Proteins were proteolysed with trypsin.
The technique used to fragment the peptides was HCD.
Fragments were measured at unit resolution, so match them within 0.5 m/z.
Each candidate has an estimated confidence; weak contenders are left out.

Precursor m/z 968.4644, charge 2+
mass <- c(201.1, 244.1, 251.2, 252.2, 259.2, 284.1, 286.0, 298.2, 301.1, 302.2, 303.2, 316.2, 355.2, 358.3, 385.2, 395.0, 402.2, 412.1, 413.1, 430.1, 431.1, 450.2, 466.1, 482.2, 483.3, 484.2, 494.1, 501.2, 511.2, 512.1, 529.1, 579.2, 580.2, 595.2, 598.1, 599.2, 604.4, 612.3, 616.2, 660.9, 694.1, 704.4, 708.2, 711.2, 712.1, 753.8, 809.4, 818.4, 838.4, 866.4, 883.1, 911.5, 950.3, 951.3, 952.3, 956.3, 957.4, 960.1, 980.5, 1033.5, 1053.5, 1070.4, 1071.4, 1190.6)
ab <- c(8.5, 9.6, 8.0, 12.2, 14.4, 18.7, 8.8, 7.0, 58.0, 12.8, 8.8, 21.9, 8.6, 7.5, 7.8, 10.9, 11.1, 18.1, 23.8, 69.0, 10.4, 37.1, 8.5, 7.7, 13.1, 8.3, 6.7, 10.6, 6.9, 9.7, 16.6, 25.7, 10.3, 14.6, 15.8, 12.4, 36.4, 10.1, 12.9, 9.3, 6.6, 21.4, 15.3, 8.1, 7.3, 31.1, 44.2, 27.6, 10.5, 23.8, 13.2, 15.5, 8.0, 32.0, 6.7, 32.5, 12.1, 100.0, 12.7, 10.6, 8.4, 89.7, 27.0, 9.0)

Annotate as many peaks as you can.
m/z 450.2: y(3) +FKR
m/z 579.2: y(4) +E
m/z 708.2: y(5) +E
m/z 809.4: y(6) +T
m/z 956.3: y(7) +F
m/z 1070.4: y(8) +N
m/z 604.4: y(9)(2+) +H
m/z 660.9: y(10)(2+) +L
m/z 704.4: y(11)(2+) +S
m/z 753.8: y(12)(2+) +V
m/z 818.4: y(13)(2+) +E
m/z 883.1: y(14)(2+) +E
m/z 911.5: y(15)(2+) +G
m/z 301.1: b(3) +NGE
m/z 430.1: b(4) +E
m/z 529.1: b(5) +V
m/z 616.2: b(6) +S
m/z 866.4: b(8) +LH
m/z 980.5: b(9) +N
m/z 284.1: b(3)-17
m/z 412.1: b(4)-18
m/z 413.1: b(4)-17
m/z 511.2: b(5)-18
m/z 512.1: b(5)-17
m/z 598.1: b(6)-18
m/z 711.2: b(7)-18
m/z 402.2: a(4)
m/z 501.2: a(5)
m/z 838.4: a(8)
m/z 431.1: b(4) M+1
m/z 580.2: y(4) M+1
m/z 957.4: y(7) M+1
m/z 1071.4: y(8) M+1

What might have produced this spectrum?
NGEEVSLHNFTEEFKR (prob. 0.99)

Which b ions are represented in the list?
b3, b4, b5, b6, b8 and b9.

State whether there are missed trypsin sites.
1 missed: after K15.

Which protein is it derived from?
Uncharacterized protein YqxJ (yqxJ, P24809), residues 67 to 82.